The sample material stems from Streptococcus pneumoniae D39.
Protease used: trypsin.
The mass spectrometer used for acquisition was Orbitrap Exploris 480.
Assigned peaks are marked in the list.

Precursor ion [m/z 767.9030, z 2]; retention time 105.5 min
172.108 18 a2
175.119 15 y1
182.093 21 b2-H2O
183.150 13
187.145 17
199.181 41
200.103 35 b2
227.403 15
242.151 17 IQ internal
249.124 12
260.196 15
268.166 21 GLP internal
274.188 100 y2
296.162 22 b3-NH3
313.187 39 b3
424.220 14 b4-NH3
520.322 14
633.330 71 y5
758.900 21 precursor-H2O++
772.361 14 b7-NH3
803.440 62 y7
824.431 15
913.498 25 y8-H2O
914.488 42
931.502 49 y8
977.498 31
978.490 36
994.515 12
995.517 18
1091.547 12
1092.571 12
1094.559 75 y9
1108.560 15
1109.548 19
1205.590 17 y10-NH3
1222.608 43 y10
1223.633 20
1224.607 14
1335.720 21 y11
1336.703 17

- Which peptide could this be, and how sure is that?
  1) QAIQYQGLPFDVR - 0.99

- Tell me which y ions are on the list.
  y1, y2, y5, y7, y8, y9, y10 and y11.